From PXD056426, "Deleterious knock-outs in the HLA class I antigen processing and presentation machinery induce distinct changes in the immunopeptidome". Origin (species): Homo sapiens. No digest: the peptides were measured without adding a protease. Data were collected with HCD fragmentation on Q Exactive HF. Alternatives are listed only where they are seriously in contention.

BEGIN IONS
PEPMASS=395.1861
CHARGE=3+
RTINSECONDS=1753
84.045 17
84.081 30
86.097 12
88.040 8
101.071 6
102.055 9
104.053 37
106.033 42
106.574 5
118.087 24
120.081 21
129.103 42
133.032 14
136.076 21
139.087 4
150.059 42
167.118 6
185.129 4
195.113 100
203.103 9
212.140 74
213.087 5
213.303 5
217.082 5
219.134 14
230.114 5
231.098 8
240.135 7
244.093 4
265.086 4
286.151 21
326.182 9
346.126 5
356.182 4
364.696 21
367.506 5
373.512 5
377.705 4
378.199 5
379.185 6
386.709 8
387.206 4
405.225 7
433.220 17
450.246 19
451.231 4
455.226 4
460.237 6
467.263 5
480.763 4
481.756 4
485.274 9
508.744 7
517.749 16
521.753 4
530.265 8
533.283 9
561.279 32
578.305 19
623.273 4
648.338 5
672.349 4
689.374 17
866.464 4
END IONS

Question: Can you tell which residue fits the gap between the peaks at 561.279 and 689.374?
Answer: That is a gap of 128.095, so it matches lysine (K) (residue mass 128.095).

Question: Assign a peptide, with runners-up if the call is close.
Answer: REFQKTEDM (99%)

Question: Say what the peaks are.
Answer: Imm-E-H2O at 84.045, Imm-K-NH3 at 84.081, Imm-D at 88.040, Imm-Q at 101.071, Imm-E at 102.055, Imm-M at 104.053, Imm-F at 120.081, y1 at 150.059, y2 at 265.086, b2 at 286.151, internal TED at 346.126, b6-H2O++ at 386.709, b6-NH3++ at 387.206, a3 at 405.225, b3 at 433.220, b7-H2O++ at 451.231, b7++ at 460.237, b8-H2O++ at 508.744, b8++ at 517.749, a4 at 533.283, b4 at 561.279, y5 at 623.273, b5-NH3 at 672.349, b5 at 689.374

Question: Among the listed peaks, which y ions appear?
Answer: y1, y2 and y5.

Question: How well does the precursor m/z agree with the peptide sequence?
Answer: The m/z calculates to 395.1853, so the error is +2.1 ppm.